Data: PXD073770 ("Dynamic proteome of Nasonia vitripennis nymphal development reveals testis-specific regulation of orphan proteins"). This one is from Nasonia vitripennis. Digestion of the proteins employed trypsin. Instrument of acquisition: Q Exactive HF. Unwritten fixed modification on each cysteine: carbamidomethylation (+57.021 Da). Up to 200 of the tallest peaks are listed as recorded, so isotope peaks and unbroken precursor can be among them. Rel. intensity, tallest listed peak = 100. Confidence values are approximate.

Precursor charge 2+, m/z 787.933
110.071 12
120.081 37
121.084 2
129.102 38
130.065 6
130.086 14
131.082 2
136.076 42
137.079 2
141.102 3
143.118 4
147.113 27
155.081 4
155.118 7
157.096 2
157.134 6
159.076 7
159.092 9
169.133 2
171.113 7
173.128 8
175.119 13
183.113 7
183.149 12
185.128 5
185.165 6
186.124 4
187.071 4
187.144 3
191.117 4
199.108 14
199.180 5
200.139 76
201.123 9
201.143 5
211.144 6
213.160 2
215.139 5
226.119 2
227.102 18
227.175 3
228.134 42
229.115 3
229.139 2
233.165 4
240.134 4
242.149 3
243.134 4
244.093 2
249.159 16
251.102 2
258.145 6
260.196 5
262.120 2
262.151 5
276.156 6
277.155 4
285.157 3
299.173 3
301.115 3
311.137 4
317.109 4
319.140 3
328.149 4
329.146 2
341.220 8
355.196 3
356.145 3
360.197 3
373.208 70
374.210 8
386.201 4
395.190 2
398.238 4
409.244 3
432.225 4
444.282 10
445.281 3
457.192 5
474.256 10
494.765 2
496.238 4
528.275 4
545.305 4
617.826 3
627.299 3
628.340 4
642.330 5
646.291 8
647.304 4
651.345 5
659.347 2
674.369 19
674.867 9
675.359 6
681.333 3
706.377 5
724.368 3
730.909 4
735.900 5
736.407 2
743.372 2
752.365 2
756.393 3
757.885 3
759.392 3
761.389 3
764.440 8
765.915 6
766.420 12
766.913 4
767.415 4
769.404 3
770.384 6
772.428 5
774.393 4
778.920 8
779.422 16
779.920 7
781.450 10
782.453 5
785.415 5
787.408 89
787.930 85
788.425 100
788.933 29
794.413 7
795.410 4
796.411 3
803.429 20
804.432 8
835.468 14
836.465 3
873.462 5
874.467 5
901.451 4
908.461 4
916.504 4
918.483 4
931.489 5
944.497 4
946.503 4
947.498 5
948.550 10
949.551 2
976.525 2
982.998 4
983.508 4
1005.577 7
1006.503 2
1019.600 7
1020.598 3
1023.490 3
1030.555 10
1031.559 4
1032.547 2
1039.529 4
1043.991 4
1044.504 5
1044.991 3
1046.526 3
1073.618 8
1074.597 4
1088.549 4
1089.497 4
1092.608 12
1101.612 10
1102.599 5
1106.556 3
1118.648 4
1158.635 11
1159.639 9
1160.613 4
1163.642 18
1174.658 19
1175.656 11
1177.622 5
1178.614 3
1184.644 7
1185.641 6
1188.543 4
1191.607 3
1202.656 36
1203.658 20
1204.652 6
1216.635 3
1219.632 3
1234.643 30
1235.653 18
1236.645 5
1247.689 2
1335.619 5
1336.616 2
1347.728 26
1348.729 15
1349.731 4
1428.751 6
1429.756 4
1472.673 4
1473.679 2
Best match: not identified